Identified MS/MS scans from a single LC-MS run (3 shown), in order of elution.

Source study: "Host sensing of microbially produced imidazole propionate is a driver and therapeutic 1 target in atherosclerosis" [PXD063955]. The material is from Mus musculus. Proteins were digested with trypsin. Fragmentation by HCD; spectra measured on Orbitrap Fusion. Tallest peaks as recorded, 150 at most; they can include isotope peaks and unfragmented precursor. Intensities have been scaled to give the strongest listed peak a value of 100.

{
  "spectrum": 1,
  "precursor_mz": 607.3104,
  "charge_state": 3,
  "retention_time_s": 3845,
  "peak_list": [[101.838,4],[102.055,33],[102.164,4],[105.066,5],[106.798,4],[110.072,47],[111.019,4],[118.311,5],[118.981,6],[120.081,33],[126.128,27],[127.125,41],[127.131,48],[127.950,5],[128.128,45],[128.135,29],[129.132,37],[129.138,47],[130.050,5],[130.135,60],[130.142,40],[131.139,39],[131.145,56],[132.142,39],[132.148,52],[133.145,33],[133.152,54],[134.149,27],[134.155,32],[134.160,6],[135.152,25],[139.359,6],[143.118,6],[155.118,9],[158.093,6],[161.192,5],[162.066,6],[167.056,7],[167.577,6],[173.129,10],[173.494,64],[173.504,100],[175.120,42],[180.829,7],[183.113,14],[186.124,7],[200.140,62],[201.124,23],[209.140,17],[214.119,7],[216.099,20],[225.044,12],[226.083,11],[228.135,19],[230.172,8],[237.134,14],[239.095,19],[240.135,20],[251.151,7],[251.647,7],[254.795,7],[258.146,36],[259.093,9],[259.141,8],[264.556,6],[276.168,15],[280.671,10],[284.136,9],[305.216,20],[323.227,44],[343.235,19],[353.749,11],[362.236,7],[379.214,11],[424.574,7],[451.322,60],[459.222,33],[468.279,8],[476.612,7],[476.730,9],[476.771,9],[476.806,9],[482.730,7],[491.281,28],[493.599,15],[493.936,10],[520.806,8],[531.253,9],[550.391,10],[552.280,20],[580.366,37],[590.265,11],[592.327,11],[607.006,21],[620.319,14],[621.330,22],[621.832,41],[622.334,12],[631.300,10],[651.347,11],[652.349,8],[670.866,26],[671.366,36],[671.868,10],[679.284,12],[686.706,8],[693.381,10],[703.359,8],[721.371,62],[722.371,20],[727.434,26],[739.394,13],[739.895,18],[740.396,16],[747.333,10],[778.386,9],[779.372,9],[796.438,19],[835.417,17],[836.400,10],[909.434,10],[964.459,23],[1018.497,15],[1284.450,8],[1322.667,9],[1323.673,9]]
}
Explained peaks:
m/z 451.322: y1+
m/z 580.366: y2+
m/z 727.434: y3+
m/z 362.236: b1+
m/z 491.281: b2+
m/z 592.327: b3+
m/z 721.371: b4+
m/z 835.417: b5+
m/z 964.459: b6+
m/z 703.359: b4-H2O+
m/z 693.381: a4+
m/z 102.055: imm(E)
m/z 120.081: imm(F)
m/z 305.216: tag ion
m/z 126.128: reporter
m/z 127.125: reporter
m/z 127.131: reporter
m/z 128.128: reporter
m/z 128.135: reporter
m/z 129.132: reporter
m/z 129.138: reporter
m/z 130.135: reporter
m/z 130.142: reporter
m/z 131.139: reporter
m/z 131.145: reporter
m/z 132.142: reporter
m/z 132.148: reporter
m/z 133.145: reporter
m/z 133.152: reporter
m/z 134.149: reporter
m/z 134.155: reporter
m/z 134.160: reporter
m/z 135.152: reporter
m/z 722.371: b4+ iso1
Proposed peptide: [+304.2071]-GETENEEFEK[+304.2071]
How sure: high
Other candidates: none

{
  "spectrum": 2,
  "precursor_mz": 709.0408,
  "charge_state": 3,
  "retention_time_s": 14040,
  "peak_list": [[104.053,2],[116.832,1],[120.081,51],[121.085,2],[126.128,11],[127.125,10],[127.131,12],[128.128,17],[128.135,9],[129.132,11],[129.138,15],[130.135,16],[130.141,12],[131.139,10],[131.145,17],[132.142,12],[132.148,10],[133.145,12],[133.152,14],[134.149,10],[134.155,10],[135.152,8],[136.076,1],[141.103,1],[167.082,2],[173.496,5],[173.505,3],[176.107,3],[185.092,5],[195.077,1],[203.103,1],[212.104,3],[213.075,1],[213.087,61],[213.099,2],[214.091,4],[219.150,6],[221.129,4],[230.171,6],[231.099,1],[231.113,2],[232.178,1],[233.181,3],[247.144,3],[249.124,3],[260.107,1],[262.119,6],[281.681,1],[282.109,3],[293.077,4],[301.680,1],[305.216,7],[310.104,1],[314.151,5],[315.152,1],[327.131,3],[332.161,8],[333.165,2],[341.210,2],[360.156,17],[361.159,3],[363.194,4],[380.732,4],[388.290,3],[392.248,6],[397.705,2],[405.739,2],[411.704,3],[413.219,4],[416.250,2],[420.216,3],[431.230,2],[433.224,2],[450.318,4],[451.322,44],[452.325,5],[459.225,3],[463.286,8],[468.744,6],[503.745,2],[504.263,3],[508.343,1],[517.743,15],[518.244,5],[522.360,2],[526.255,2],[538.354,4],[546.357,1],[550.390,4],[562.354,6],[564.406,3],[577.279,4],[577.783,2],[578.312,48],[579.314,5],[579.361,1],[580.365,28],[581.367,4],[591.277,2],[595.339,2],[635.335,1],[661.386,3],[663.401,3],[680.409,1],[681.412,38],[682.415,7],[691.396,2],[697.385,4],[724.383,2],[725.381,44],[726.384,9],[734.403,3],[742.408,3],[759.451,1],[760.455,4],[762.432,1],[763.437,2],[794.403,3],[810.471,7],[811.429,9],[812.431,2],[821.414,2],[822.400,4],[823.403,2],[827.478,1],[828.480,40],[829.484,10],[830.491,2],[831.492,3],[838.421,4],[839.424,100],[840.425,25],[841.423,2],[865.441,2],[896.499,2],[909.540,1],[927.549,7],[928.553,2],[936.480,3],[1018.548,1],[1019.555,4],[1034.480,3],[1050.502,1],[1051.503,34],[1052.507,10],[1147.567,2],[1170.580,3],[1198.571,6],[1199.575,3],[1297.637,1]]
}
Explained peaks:
m/z 451.322: y1+
m/z 580.365: y2+
m/z 681.412: y3+
m/z 341.210: y3++
m/z 828.480: y4+
m/z 927.549: y5+
m/z 392.248: b1+
m/z 463.286: b2+
m/z 578.312: b3+
m/z 725.381: b4+
m/z 839.424: b5+
m/z 936.480: b6+
m/z 1051.503: b7+
m/z 1198.571: b8+
m/z 1297.637: b9+
m/z 562.354: y2-H2O+
m/z 281.681: y2-H2O++
m/z 663.401: y3-H2O+
m/z 810.471: y4-H2O+
m/z 405.739: y4-H2O++
m/z 909.540: y5-H2O+
m/z 635.335: y8-NH3++
m/z 821.414: b5-H2O+
m/z 822.400: b5-NH3+
m/z 1034.480: b7-NH3+
m/z 697.385: a4+
m/z 811.429: a5+
m/z 1170.580: a8+
m/z 185.092: internal PD-CO
m/z 203.103: internal TE-CO
m/z 212.104: internal NP
m/z 213.087: internal PD
m/z 219.150: internal FV-CO
m/z 221.129: internal FT-CO
m/z 231.099: internal TE
m/z 231.113: internal FT-H2O
m/z 247.144: internal FV
m/z 249.124: internal FT
m/z 262.119: internal FN
m/z 327.131: internal NPD
m/z 360.156: internal PDF
m/z 459.225: internal PDFV
m/z 120.081: imm(F)
m/z 305.216: tag ion
m/z 126.128: reporter
m/z 127.125: reporter
m/z 127.131: reporter
m/z 128.128: reporter
m/z 128.135: reporter
m/z 129.132: reporter
m/z 129.138: reporter
m/z 130.135: reporter
m/z 130.141: reporter
m/z 131.139: reporter
m/z 131.145: reporter
m/z 132.142: reporter
m/z 132.148: reporter
m/z 133.145: reporter
m/z 133.152: reporter
m/z 134.149: reporter
m/z 134.155: reporter
m/z 135.152: reporter
m/z 121.085: imm(F) iso1
m/z 214.091: internal PD iso1
m/z 361.159: internal PDF iso1
m/z 452.325: y1+ iso1
m/z 579.314: b3+ iso1
m/z 581.367: y2+ iso1
m/z 682.415: y3+ iso1
m/z 726.384: b4+ iso1
m/z 812.431: a5+ iso1
m/z 823.403: b5-NH3+ iso1
m/z 829.484: y4+ iso1
m/z 830.491: y4+ iso2
m/z 840.425: b5+ iso1
m/z 841.423: b5+ iso2
m/z 928.553: y5+ iso1
m/z 1052.507: b7+ iso1
m/z 1199.575: b8+ iso1
Proposed peptide: [+304.2071]-SADFNPDFVFTEK[+304.2071]
How sure: high
Other candidates: none

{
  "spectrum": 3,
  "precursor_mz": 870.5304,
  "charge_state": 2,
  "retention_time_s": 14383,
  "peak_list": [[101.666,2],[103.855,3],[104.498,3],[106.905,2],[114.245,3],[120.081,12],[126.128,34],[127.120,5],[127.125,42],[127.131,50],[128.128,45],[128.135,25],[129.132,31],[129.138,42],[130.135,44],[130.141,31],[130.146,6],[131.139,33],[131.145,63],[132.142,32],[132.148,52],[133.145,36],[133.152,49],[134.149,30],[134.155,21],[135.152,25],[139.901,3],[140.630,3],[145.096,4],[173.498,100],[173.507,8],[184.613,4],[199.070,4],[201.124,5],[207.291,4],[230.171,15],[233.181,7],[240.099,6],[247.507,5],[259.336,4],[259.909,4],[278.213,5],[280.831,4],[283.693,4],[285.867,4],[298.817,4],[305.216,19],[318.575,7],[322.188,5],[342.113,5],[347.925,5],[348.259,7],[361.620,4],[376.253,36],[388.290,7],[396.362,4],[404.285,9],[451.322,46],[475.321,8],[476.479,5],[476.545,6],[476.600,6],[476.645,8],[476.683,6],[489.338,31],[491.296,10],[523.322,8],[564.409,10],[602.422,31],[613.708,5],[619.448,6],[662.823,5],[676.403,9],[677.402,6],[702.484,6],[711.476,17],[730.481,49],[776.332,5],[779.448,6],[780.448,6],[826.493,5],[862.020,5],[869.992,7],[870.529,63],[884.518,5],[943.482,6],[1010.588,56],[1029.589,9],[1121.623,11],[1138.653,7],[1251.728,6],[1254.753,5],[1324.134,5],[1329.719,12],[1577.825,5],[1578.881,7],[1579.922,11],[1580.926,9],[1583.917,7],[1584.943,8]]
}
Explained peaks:
m/z 451.322: y1+
m/z 564.409: y2+
m/z 711.476: y3+
m/z 1010.588: y6+
m/z 1138.653: y7+
m/z 1251.728: y8+
m/z 376.253: b1+
m/z 489.338: b2+
m/z 602.422: b3+
m/z 730.481: b4+
m/z 1029.589: b7+
m/z 1121.623: y7-NH3+
m/z 348.259: a1+
m/z 702.484: a4+
m/z 862.020: precursor-NH3++
m/z 870.529: precursor++
m/z 120.081: imm(F)
m/z 305.216: tag ion
m/z 126.128: reporter
m/z 127.120: reporter
m/z 127.125: reporter
m/z 127.131: reporter
m/z 128.128: reporter
m/z 128.135: reporter
m/z 129.132: reporter
m/z 129.138: reporter
m/z 130.135: reporter
m/z 130.141: reporter
m/z 130.146: reporter
m/z 131.139: reporter
m/z 131.145: reporter
m/z 132.142: reporter
m/z 132.148: reporter
m/z 133.145: reporter
m/z 133.152: reporter
m/z 134.149: reporter
m/z 134.155: reporter
m/z 135.152: reporter
Proposed peptide: [+304.2071]-ALLQPSDFLK[+304.2071]
How sure: high
Other candidates: none